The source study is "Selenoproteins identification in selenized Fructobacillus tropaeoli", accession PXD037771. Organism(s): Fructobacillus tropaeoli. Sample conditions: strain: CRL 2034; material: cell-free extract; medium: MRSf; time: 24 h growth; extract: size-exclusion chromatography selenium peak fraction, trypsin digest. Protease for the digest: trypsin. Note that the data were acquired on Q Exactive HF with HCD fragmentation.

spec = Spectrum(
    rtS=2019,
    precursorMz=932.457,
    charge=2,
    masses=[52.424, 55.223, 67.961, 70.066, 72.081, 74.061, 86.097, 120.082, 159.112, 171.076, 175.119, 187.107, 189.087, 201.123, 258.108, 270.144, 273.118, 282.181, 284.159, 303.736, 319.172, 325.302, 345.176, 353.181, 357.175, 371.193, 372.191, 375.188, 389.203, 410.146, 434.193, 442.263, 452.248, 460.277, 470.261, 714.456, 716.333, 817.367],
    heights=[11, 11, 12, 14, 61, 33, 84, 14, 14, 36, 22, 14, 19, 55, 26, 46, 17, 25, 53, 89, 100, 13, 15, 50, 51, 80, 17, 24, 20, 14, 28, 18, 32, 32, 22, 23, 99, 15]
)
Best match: LSTSVGNTSTVTPNADSGR - 90%
Modifications: none
Formula: C74H126N24O32
Cleavages seen: 5 of 18
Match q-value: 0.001
Precursor neutral mass: 1862.899 Da
Residues the ladder does not order: L1-S2, T3-S4, V5-T12, P13-D16, S17-G18
Fragment matches:
- Imm-P, 70.066
- Imm-V, 72.081
- Imm-T, 74.061
- Imm-L/I, 86.097
- int(SV-CO), 159.112
- int(ST-H2O), 171.076
- y(1), 175.119
- int(SV), 187.107
- int(ST), 189.087
- b(2), 201.123
- int(GNT), 273.118
- b(3)-H2O, 284.159
- y(3), 319.172
- int(TSVG), 345.176
- b(4)-H2O, 371.193
- int(STSV), 375.188
- b(4), 389.203
- b(5)-H2O, 470.261
- y(7), 716.333